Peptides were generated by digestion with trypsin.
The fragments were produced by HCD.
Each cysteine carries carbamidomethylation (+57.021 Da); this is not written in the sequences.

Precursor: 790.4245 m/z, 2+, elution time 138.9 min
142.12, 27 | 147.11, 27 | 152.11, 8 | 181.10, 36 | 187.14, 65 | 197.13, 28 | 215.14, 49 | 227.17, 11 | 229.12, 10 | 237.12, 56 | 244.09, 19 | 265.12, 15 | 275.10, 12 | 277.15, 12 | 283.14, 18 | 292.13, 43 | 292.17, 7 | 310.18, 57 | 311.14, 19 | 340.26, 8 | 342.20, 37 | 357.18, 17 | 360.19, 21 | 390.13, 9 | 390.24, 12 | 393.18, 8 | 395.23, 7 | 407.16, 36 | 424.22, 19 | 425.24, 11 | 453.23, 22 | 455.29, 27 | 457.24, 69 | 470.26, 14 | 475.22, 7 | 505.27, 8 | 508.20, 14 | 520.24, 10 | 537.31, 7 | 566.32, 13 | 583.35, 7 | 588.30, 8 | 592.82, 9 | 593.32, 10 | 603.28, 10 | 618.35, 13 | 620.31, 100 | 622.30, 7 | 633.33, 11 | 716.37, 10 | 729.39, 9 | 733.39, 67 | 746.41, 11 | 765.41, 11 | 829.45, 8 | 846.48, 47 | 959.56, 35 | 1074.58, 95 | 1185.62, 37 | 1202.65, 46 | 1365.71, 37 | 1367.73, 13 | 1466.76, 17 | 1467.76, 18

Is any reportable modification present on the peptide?
No reportable modification.

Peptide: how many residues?
A total of 12 residues.

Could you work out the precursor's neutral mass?
Taking the proton mass 1.00728 off the m/z and then multiplying by 2 gives 1578.834 Da.

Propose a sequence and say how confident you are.
* ITYQDLLLYFYK	99%

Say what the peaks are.
620.31  y4
1074.58  y8
457.24  y3
733.39  y5
187.14  a2
310.18  y2
237.12  int. TY-CO
215.14  b2
846.48  y6
1202.65  y9
292.13  int. YQ
342.20  int. DLL
1365.71  y10
1185.62  y9-NH3
407.16  int. YQD
959.56  y7
197.13  b2-H2O
455.29  int. DLLL
147.11  y1
360.19  b3-H2O
424.22  int. LYF
311.14  int. YF
244.09  int. QD
1467.76  y11 M+1
283.14  int. YF-CO
357.18  int. QDL
1466.76  y11
265.12  int. TY
470.26  int. QDLL
508.20  int. TYQD
390.24  int. LLY
277.15  int. LY
227.17  int. LL
716.37  b6-H2O
229.12  int. DL
603.28  b5-H2O
520.24  int. YQDL
593.32  y9-NH3++
592.82  y9-H2O++
340.26  int. LLL
829.45  b7-H2O
393.18  int. TYQ
292.17  y2-H2O
537.31  int. LLYF

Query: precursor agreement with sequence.
Calculated m/z 790.4240 implies an error of +0.7 ppm.